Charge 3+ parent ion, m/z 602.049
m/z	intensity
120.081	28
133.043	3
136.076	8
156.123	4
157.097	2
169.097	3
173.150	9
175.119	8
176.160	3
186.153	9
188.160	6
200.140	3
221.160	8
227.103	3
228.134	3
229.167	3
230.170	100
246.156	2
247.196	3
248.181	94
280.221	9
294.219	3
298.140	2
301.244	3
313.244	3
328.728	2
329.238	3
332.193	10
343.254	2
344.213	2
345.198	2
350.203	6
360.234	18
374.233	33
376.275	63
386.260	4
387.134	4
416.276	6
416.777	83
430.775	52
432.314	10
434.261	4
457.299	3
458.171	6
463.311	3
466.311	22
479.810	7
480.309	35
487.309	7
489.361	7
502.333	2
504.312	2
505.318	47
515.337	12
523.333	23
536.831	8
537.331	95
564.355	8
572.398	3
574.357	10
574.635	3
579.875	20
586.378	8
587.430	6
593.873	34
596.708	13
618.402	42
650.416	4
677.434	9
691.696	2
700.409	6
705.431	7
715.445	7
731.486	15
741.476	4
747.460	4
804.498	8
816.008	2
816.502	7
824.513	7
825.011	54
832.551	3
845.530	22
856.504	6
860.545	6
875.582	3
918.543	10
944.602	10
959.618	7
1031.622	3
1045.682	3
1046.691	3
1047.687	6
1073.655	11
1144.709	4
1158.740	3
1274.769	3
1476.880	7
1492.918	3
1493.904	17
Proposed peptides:
  (tmt)-K(tmt)C(cam)LVNLIEK(tmt) - very strong, 99%
PTMs: a TMT 6/10/11-plex tag on the N-terminus, a TMT 6/10/11-plex tag on K1, carbamidomethylation on C2 and a TMT 6/10/11-plex tag on K9
Chemical formula: C73[13C]12H149N16[15N]3O20S
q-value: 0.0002
Measured neutral mass: 1803.125 Da
Stretches of unproven order: none
What each peak is: 230.170 [cleaved tag]; 537.331 [b(5)++]; 376.275 [y(1)]; 430.775 [b(3)++]; 505.318 [y(2)]; 618.402 [y(3)]; 480.309 [b(4)++]; 593.873 [b(6)++]; 374.233 [b(2)++]; 845.530 [y(5)]; 731.486 [y(4)]; 1073.655 [b(5)]; 944.602 [y(6)]; 959.618 [b(4)]; 487.309 [y(2)-H2O]; 860.545 [b(3)]; 587.430 [b(1)]; 747.460 [b(2)]; 650.416 [b(7)++]; 832.551 [a(3)]; 133.043 [imm C(cam)]; 294.219 [b(1)++]

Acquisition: The sample under study is from Homo sapiens. Experimental condition: material: lung tissue; clinical group: never-smoker lung adenocarcinoma without EGFR or ALK alteration; extract: tryptic peptides, high-pH reversed-phase fraction, global proteome; fraction: 3. Protein cleavage by trypsin. Spectra were recorded on Q Exactive using HCD fragmentation.